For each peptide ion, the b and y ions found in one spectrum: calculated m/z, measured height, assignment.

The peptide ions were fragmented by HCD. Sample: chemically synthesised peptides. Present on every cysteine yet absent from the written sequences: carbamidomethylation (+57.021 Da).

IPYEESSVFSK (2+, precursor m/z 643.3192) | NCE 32
BEGIN PEAKS
147.11: 8 = y(1)
211.14: 12 = b(2)
234.14: 16 = y(2)
374.21: 2 = b(3)
381.21: 18 = y(3)
480.28: 5 = y(4)
503.25: 2 = b(4)
538.25: 2 = y(9)²⁺
567.31: 5 = y(5)
586.78: 100 = y(10)²⁺
632.29: 1 = b(5)
654.35: 13 = y(6)
783.39: 18 = y(7)
806.36: 1 = b(7)
905.43: 1 = b(8)
912.43: 37 = y(8)
1075.49: 35 = y(9)
1172.55: 12 = y(10)
END PEAKS

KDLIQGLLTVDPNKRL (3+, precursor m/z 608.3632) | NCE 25
BEGIN PEAKS
314.20: 100 = y(5)²⁺
627.39: 67 = y(5)
677.40: 33 = y(12)²⁺
733.94: 33 = y(13)²⁺
790.48: 33 = y(14)²⁺
847.99: 100 = y(15)²⁺
END PEAKS

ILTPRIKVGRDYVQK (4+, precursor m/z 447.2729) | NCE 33
BEGIN PEAKS
147.11: 34 = y(1)
227.18: 16 = b(2)
275.17: 6 = y(2)
374.24: 1 = y(3)
482.76: 2 = y(8)²⁺
486.96: 25 = y(12)³⁺
520.64: 90 = y(13)³⁺
537.30: 4 = y(4)
547.33: 4 = b(14)³⁺
558.33: 100 = y(14)³⁺
603.35: 1 = y(10)²⁺
729.93: 16 = y(12)²⁺
756.46: 2 = b(13)²⁺
780.45: 3 = y(13)²⁺
865.45: 1 = y(7)
964.52: 1 = y(8)
END PEAKS

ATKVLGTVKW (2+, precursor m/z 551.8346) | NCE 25
BEGIN PEAKS
173.09: 14 = b(2)
205.10: 54 = y(1)
301.19: 28 = b(3)
333.19: 50 = y(2)
400.26: 70 = b(4)
432.26: 9 = y(3)
449.79: 19 = b(9)²⁺
465.79: 84 = y(8)²⁺
513.34: 57 = b(5)
516.32: 28 = y(9)²⁺
570.36: 9 = b(6)
590.33: 82 = y(5)
671.41: 14 = b(7)
703.41: 100 = y(6)
770.48: 86 = b(8)
802.48: 83 = y(7)
898.57: 45 = b(9)
930.58: 30 = y(8)
END PEAKS

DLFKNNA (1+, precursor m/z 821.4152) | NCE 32
BEGIN PEAKS
229.12: 100 = b(2)
376.19: 46 = b(3)
446.24: 64 = y(4)
593.30: 43 = y(5)
618.32: 60 = b(5)
END PEAKS

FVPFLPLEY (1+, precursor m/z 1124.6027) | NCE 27
BEGIN PEAKS
247.14: 9 = b(2)
311.12: 18 = y(2)
344.20: 12 = b(3)
424.21: 5 = y(3)
491.27: 10 = b(4)
521.26: 100 = y(4)
604.35: 16 = b(5)
634.34: 12 = y(5)
701.40: 2 = b(6)
878.47: 20 = y(7)
943.53: 2 = b(8)
END PEAKS

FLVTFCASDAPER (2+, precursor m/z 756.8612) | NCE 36
BEGIN PEAKS
175.12: 23 = y(1)
261.16: 82 = b(2)
360.23: 6 = b(3)
401.21: 24 = y(3)
472.25: 100 = y(4)
587.28: 8 = y(5)
674.31: 22 = y(6)
745.35: 30 = y(7)
905.38: 54 = y(8)
1052.45: 52 = y(9)
1153.49: 70 = y(10)
1252.56: 36 = y(11)
END PEAKS

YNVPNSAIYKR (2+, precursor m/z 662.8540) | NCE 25
BEGIN PEAKS
175.12: 3 = y(1)
278.11: 68 = b(2)
377.18: 16 = b(3)
466.28: 3 = y(3)
474.77: 34 = y(8)²⁺
524.30: 17 = y(9)²⁺
579.36: 2 = y(4)
581.32: 3 = y(10)²⁺
650.40: 2 = y(5)
737.43: 3 = y(6)
746.35: 1 = b(7)
851.47: 5 = y(7)
859.43: 1 = b(8)
948.53: 100 = y(8)
1047.59: 7 = y(9)
END PEAKS

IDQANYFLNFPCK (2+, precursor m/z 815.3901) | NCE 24
BEGIN PEAKS
147.11: 5 = y(1)
229.12: 11 = b(2)
307.14: 8 = y(2)
357.18: 32 = b(3)
404.20: 100 = y(3)
428.21: 17 = b(4)
542.26: 11 = b(5)
551.26: 32 = y(4)
665.31: 35 = y(5)
701.33: 15 = y(11)²⁺
705.32: 14 = b(6)
758.85: 3 = y(12)²⁺
778.39: 37 = y(6)
852.39: 8 = b(7)
925.46: 69 = y(7)
965.47: 4 = b(8)
1079.52: 5 = b(9)
1088.52: 35 = y(8)
1202.57: 47 = y(9)
1226.58: 13 = b(10)
1273.60: 32 = y(10)
1401.66: 5 = y(11)
1516.69: 6 = y(12)
END PEAKS

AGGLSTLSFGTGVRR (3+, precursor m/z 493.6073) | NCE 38
BEGIN PEAKS
129.07: 18 = b(2)
175.12: 23 = y(1)
186.09: 21 = b(3)
299.17: 2 = b(4)
323.19: 2 = y(6)²⁺
331.22: 1 = y(2)
396.73: 7 = y(7)²⁺
440.24: 28 = y(8)²⁺
487.31: 3 = y(4)
496.79: 28 = y(9)²⁺
547.31: 31 = y(10)²⁺
588.36: 2 = y(5)
590.83: 100 = y(11)²⁺
645.38: 9 = y(6)
647.37: 8 = y(12)²⁺
675.88: 19 = y(13)²⁺
687.37: 2 = b(8)
704.39: 28 = y(14)²⁺
792.45: 5 = y(7)
879.48: 9 = y(8)
992.56: 3 = y(9)
END PEAKS

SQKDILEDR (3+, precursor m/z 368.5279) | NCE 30
BEGIN PEAKS
175.12: 43 = y(1)
216.10: 11 = b(2)
230.11: 3 = b(4)²⁺
266.64: 3 = y(4)²⁺
290.15: 37 = y(2)
344.19: 4 = b(3)
419.19: 100 = y(3)
444.74: 3 = y(7)²⁺
459.22: 35 = b(4)
532.27: 32 = y(4)
572.30: 26 = b(5)
645.36: 6 = y(5)
760.38: 9 = y(6)
END PEAKS

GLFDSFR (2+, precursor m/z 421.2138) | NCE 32
BEGIN PEAKS
171.11: 18 = b(2)
175.12: 22 = y(1)
322.19: 5 = y(2)
336.16: 2 = y(5)²⁺
409.22: 82 = y(3)
524.25: 71 = y(4)
671.31: 100 = y(5)
END PEAKS

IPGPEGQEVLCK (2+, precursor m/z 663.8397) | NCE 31
BEGIN PEAKS
147.11: 8 = y(1)
211.14: 5 = b(2)
268.17: 2 = b(3)
307.14: 16 = y(2)
420.23: 7 = y(3)
519.30: 4 = y(4)
530.26: 19 = y(9)²⁺
558.77: 8 = y(10)²⁺
607.30: 100 = y(11)²⁺
648.34: 4 = y(5)
776.40: 2 = y(6)
808.38: 4 = b(8)
833.42: 10 = y(7)
907.45: 10 = b(9)
962.46: 3 = y(8)
1020.54: 4 = b(10)
1059.51: 5 = y(9)
1116.54: 19 = y(10)
1213.59: 4 = y(11)
END PEAKS

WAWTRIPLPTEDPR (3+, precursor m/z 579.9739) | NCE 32
BEGIN PEAKS
175.12: 5 = y(1)
258.12: 7 = b(2)
272.17: 100 = y(2)
351.18: 1 = b(5)²⁺
357.67: 2 = y(6)²⁺
456.25: 3 = b(7)²⁺
617.29: 3 = y(5)
647.86: 1 = y(11)²⁺
701.35: 3 = b(5)
714.34: 15 = y(6)
740.90: 6 = y(12)²⁺
776.42: 4 = y(13)²⁺
814.44: 4 = b(6)
924.48: 2 = y(8)
1024.57: 9 = b(8)
END PEAKS